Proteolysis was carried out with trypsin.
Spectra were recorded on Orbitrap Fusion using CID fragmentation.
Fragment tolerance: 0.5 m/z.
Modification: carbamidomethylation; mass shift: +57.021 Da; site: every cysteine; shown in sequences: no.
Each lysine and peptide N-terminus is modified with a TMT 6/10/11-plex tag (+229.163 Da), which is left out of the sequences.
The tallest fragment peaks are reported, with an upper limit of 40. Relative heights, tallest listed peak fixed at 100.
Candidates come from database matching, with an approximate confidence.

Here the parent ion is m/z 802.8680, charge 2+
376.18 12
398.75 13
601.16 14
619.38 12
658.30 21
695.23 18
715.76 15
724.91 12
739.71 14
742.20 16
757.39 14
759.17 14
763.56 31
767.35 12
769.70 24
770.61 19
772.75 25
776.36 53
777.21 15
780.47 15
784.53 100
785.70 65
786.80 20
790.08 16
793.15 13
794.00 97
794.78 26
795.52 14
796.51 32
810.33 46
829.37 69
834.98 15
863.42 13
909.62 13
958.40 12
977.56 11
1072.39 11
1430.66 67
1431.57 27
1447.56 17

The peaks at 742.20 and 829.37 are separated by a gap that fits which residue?
gap=87.17; residue=serine (S); residue mass=87.03

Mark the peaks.
- 742.20: y7
- 829.37: y8
- 958.40: y9
- 776.36: b5
- 863.42: b6
- 977.56: b8
- 658.30: b11++
- 1430.66: b12
- 619.38: a4
- 794.00: parent-H2O++
- 777.21: b5 isotope
- 1431.57: b12 isotope

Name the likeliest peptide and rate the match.
GSCLESGGHSNDR
Chance of being right: 0.99

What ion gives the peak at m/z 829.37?
m/z 829.37 = y8; the last 8 residues (SGGHSNDR), charge 1+.

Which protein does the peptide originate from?
Uncharacterized protein FLJ45252 (Q6ZSR9), residues 249 to 261.